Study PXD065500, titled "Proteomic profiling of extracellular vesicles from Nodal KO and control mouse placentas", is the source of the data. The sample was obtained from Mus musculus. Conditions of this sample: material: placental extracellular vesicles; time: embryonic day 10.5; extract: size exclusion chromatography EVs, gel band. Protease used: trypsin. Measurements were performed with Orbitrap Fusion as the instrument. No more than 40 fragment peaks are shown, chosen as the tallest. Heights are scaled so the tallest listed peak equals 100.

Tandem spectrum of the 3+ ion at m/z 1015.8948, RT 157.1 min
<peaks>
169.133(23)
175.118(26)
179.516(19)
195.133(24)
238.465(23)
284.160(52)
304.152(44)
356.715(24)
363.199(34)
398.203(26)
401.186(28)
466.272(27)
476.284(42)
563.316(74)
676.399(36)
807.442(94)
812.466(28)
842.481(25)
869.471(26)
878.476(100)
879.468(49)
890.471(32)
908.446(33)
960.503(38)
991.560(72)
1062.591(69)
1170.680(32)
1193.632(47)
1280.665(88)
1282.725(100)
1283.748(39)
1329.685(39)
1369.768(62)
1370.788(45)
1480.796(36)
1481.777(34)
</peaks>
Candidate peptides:
1. LVALNSDKNTLISPVSISMALAMLSLSTR - confident
Modifications: none
Precursor error: +0.4 ppm
Explained intensity: 69%
Backbone bonds with an ion: 14 of 28
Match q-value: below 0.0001
Protein: Corticosteroid-binding globulin (Serpina6, Q06770)
Residues: 49-77
Measured neutral mass: 3044.663 Da
Order not fixed by the main ion series: L1-I12, P14-V15, S16-I17, S27-T28
Assignments:
<peaks>
169.133(23) unassigned
175.118(26) y1
179.516(19) unassigned
195.133(24) unassigned
238.465(23) unassigned
284.160(52) internal-SPV
304.152(44) unassigned
356.715(24) unassigned
363.199(34) y3
398.203(26) unassigned
401.186(28) unassigned
466.272(27) unassigned
476.284(42) y4
563.316(74) y5
676.399(36) y6
807.442(94) y7
812.466(28) unassigned
842.481(25) unassigned
869.471(26) unassigned
878.476(100) y8
879.468(49) y8 M+1
890.471(32) unassigned
908.446(33) unassigned
960.503(38) unassigned
991.560(72) y9
1062.591(69) y10
1170.680(32) unassigned
1193.632(47) y11
1280.665(88) y12
1282.725(100) b12
1283.748(39) b12 M+1
1329.685(39) unassigned
1369.768(62) b13
1370.788(45) b13 M+1
1480.796(36) y14
1481.777(34) y14 M+1
</peaks>